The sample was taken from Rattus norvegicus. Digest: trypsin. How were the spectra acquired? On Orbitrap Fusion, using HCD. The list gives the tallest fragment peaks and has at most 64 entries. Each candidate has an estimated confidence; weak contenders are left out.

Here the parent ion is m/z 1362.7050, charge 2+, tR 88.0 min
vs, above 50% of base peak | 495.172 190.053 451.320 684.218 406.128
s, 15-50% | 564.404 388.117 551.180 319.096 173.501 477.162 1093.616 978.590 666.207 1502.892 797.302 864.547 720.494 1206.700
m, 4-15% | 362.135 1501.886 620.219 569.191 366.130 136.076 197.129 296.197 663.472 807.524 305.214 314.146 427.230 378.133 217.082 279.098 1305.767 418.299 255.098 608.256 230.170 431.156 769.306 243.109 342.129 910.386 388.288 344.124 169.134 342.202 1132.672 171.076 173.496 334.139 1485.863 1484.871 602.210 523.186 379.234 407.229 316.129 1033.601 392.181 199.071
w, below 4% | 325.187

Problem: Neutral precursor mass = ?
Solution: By the relation M = (m/z − 1.00728) × 2, M is 2723.395 Da.

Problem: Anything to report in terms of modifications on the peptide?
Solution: Yes, acetylation on the N-terminus, oxidation on M1 and a TMTpro tag on K22.

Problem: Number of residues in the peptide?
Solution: Peptide length = 22 residues.

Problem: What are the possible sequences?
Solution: (+42.01)-M(+15.99)ESYDIIANQPVVIDNGSGVIK(+304.21), 99%

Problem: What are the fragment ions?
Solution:
- int. ESYD, 495.172
- b1, 190.053
- y1, 451.320
- b5, 684.218
- b3, 406.128
- y2, 564.404
- b3-H2O, 388.117
- b4-H2O, 551.180
- b2, 319.096
- y8, 1093.616
- y7, 978.590
- b5-H2O, 666.207
- y12 M+1, 1502.892
- b6, 797.302
- y6, 864.547
- y4, 720.494
- y9, 1206.700
- y12, 1501.886
- b5-CH4SO, 620.219
- b4, 569.191
- int. SYD, 366.130
- imm. Y, 136.076
- int. PV, 197.129
- int. PVV, 296.197
- y3, 663.472
- y5, 807.524
- whole tag, 305.214
- int. ANQ, 314.146
- int. IANQ, 427.230
- a3, 378.133
- int. ES, 217.082
- int. YD, 279.098
- y10, 1305.767
- b2-CH4SO, 255.098
- a6, 769.306
- int. NQ, 243.109
- b3-CH4SO, 342.129
- b7, 910.386
- int. PV-CO, 169.134
- int. DII, 342.202
- y12-NH3 M+1, 1485.863
- y12-NH3, 1484.871
- int. YDI, 392.181
- int. ES-H2O, 199.071
- int. QPV, 325.187

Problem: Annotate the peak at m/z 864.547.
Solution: The peak at m/z 864.547 is assigned to y6, which represents the last 6 residues (GSGVIK), charge 1+.

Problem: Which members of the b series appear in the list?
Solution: b1, b2, b3, b4, b5, b6 and b7.

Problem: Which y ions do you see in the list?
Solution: y1, y2, y3, y4, y5, y6, y7, y8, y9, y10 and y12.

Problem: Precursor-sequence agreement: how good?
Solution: The computed m/z is 1362.7079; the error is therefore -2.1 ppm.